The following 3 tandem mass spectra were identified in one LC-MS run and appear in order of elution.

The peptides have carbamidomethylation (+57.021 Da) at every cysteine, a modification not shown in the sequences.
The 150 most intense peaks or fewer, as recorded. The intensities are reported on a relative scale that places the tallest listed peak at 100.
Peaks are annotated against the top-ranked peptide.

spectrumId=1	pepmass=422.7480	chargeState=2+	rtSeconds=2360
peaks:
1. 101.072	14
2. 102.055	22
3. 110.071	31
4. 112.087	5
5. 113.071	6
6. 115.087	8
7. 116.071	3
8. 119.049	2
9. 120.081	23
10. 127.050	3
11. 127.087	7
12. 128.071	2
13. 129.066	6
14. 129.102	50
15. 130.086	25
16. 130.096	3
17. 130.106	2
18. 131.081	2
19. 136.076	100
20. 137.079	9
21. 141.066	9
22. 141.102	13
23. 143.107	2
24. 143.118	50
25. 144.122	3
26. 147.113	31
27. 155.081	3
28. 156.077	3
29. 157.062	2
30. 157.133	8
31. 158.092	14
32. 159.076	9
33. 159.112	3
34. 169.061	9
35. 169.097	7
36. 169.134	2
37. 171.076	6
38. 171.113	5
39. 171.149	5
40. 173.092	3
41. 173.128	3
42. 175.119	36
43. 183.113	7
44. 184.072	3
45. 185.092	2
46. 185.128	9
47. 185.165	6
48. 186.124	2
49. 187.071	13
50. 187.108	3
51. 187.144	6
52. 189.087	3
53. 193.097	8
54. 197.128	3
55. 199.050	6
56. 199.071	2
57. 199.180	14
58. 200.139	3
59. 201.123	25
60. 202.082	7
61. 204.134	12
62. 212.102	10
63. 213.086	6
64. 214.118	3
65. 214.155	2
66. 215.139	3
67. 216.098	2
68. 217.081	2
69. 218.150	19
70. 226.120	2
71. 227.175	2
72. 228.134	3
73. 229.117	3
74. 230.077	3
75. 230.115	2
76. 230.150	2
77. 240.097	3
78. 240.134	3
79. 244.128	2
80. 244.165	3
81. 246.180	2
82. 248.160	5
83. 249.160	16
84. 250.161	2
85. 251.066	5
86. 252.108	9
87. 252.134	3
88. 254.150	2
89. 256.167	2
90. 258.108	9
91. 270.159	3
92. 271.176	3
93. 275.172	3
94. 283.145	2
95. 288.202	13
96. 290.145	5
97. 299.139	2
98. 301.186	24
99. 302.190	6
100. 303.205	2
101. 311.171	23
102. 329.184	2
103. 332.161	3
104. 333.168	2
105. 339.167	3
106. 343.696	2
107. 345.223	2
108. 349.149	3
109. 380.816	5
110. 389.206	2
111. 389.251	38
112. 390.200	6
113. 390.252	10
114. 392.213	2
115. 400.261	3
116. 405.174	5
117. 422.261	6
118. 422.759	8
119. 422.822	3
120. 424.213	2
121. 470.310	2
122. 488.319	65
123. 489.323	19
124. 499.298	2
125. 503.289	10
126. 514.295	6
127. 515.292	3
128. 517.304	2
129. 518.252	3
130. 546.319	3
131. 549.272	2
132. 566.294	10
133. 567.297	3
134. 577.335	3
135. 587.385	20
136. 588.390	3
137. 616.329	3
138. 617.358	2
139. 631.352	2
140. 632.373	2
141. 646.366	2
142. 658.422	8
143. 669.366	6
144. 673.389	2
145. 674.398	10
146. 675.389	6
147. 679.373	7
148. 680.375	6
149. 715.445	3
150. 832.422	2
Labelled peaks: 488.319 [y4], 389.251 [y3], 175.119 [y1], 102.055 [a1], 587.385 [y5], 489.323 [y4 iso1], 158.092 [y1-NH3], 288.202 [y2], 187.071 [b2], 390.252 [y3 iso1], 159.076 [a2], 169.061 [b2-H2O], 258.108 [b3], 658.422 [y6], 112.087 [imm(R-NH3)], 588.390 [y5 iso1], 715.445 [y7], 271.176 [y2-NH3], 339.167 [b4-H2O], 240.097 [b3-H2O], 228.134 [GAV internal], 470.310 [y4-H2O], 230.115 [a3]
Sequence: EGAVVTLR
Assignment confidence: high

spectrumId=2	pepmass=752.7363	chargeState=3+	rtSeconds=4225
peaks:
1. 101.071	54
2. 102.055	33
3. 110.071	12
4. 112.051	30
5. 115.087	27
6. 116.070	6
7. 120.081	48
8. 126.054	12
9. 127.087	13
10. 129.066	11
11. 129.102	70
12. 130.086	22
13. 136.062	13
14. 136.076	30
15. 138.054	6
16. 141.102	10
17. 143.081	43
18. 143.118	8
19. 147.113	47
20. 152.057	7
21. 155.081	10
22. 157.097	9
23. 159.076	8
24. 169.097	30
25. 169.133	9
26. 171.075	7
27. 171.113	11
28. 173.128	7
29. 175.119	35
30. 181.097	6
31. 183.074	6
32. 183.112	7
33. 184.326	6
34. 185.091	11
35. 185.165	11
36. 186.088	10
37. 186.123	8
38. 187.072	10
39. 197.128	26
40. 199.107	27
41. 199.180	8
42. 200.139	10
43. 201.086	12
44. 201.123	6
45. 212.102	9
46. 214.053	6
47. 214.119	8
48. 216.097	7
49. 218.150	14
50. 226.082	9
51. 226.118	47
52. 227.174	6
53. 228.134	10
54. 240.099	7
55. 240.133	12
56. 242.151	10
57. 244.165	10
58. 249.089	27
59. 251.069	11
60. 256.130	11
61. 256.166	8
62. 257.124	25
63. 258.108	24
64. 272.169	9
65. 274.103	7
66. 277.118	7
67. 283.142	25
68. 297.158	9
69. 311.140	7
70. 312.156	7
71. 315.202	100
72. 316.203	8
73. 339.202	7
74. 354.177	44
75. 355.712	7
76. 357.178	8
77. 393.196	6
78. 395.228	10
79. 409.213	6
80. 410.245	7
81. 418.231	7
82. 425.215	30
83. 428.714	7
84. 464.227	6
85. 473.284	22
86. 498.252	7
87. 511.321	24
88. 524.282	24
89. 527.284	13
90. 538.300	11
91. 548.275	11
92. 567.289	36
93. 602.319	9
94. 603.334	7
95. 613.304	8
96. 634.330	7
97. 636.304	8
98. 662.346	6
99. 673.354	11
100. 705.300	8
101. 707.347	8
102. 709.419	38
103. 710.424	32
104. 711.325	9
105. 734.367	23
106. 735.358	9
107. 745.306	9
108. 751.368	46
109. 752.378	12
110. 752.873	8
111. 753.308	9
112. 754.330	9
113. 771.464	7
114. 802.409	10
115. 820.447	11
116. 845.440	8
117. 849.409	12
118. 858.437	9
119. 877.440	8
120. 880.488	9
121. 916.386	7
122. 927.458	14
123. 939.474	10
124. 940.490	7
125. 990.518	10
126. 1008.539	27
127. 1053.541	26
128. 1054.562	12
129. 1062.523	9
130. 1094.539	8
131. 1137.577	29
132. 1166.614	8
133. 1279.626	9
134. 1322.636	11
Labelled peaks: 315.202 [y3], 129.102 [y1-H2O], 101.071 [imm(Q)], 147.113 [y1], 226.118 [PAG internal], 354.177 [PQQ internal], 143.081 [b2], 709.419 [y7], 567.289 [b6], 102.055 [imm(E)], 710.424 [y7 iso1], 425.215 [APQQ internal], 115.087 [a2], 1053.541 [y10], 283.142 [PAGG internal], 524.282 [PAGGIQ internal], 511.321 [y5], 130.086 [y1-NH3], 218.150 [y2], 527.284 [y10^2+], 240.133 [AAP internal], 849.409 [b10], 820.447 [y8-NH3], 395.228 [PTPV internal], 228.134 [GGI internal], 186.088 [AGG internal], 200.139 [y2-H2O], 297.158 [APQ internal], 214.119 [b3], 186.123 [a3], 316.203 [y3 iso1], 256.166 [y5^2+], 410.245 [y8-H2O^2+], 201.123 [y2-NH3]
Sequence: AAAPQQPAGGIQLSEQPTPVPAK
Assignment confidence: fairly high

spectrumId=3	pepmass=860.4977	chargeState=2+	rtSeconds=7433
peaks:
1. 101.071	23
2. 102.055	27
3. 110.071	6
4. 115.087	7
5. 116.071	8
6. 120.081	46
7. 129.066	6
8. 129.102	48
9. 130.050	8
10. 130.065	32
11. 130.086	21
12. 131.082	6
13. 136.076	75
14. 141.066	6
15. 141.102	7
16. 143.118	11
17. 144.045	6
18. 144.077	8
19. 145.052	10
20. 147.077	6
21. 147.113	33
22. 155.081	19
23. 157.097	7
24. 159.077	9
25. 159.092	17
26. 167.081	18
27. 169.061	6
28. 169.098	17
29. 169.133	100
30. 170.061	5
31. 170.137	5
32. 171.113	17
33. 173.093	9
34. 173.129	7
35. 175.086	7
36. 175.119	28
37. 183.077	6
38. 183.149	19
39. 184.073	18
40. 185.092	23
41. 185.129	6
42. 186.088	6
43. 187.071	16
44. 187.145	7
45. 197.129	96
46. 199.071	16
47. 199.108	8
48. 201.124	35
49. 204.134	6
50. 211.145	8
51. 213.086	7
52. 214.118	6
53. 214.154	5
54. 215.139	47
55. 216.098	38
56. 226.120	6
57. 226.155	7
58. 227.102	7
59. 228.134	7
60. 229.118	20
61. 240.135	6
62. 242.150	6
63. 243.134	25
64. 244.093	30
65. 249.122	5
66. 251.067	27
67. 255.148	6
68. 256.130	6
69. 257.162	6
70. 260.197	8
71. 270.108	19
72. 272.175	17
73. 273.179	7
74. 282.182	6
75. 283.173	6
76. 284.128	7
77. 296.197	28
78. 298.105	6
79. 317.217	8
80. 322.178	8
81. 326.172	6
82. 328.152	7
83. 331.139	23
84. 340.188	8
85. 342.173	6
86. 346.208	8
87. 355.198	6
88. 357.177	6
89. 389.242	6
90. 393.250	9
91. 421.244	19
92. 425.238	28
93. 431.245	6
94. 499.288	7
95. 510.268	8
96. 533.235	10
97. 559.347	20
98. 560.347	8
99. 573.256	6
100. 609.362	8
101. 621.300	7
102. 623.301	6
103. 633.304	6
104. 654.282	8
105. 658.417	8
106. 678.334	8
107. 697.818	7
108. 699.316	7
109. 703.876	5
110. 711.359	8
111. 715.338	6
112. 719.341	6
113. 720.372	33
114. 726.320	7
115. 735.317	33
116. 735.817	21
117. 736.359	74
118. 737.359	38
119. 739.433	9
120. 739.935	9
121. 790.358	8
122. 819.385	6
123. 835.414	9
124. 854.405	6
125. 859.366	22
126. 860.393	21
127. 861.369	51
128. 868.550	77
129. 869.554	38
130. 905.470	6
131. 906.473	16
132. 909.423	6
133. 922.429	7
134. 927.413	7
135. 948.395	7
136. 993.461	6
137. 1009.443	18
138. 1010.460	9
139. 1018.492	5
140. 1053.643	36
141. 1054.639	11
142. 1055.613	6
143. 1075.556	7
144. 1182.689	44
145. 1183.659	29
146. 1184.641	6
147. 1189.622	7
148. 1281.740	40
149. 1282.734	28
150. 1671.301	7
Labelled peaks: 868.550 [y8], 129.102 [y1-H2O], 215.139 [a2], 1182.689 [y11], 1281.740 [y12], 869.554 [y8 iso1], 1053.643 [y10], 147.113 [y1], 425.238 [PVVE internal], 1282.734 [y12 iso1], 296.197 [PVV internal], 102.055 [a1], 243.134 [b2], 101.071 [imm(Q)], 130.086 [y1-NH3], 559.347 [y5], 421.244 [b4-H2O], 1054.639 [y10 iso1], 739.935 [y14^2+ iso1], 835.414 [b8-NH3], 739.433 [y14^2+], 260.197 [y2], 340.188 [b3], 609.362 [PLVGLE internal], 658.417 [y6], 322.178 [b3-H2O], 560.347 [y5 iso1], 389.242 [y3]
Sequence: ELPVVEGQPLVGLELK
Assignment confidence: high

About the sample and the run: organism=Chlorella vulgaris. The digest was prepared with trypsin. Instrument: Q Exactive, HCD.